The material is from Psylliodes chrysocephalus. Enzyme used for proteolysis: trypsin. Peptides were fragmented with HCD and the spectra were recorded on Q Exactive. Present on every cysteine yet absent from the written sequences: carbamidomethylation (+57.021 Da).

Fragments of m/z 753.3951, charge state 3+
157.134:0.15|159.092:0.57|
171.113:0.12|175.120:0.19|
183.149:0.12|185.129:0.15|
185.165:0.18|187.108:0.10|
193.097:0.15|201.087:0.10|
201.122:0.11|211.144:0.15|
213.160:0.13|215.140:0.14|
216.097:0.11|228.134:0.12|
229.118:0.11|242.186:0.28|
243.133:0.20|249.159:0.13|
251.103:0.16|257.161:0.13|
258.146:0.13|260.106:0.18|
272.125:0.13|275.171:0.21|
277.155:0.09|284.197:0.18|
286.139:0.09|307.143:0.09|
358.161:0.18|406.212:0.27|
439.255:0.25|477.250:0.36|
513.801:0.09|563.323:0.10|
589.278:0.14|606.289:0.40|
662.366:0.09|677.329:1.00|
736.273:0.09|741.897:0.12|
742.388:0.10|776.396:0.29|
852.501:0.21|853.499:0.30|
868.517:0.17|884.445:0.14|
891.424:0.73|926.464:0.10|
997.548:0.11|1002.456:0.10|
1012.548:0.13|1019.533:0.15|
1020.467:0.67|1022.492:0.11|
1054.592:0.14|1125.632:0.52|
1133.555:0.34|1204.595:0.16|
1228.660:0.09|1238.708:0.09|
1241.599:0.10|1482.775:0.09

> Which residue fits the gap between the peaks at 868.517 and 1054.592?
The two peaks differ by 186.075; this matches tryptophan (W), residue mass 186.079.

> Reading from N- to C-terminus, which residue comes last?
Lysine (K).

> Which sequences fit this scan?
IKPLLDSTWALEDVAEAMQK - 0.99

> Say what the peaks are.
275.171: y2, 406.212: y3, 477.250: y4, 606.289: y5, 677.329: y6, 776.396: y7, 891.424: y8, 1020.467: y9, 1133.555: y10, 1204.595: y11, 242.186: b2, 868.517: b8, 1054.592: b9, 1125.632: b10, 563.323: b10++, 1238.708: b11, 1482.775: b13, 741.897: b13++, 257.161: y2-H2O, 258.146: y2-NH3, 1002.456: y9-H2O, 157.134: internal AL-CO, 171.113: internal VA, 183.149: internal PL-CO, 185.129: internal AL, 201.087: internal AE, 201.122: internal LD-CO, 211.144: internal PL, 215.140: internal LE-CO, 229.118: internal LD, 243.133: internal LE, 260.106: internal MQ, 272.125: internal AEA, 286.139: internal DVA, 358.161: internal LED, 439.255: internal PLLD, 159.092: imm. W

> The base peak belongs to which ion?
The annotation at m/z 677.329 is y6, which stands for the last 6 residues (AEAMQK), charge 1+.

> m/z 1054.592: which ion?
m/z 1054.592 is identified as b9, representing the first 9 residues (IKPLLDSTW), charge 1+.

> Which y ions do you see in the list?
y2, y3, y4, y5, y6, y7, y8, y9, y10 and y11.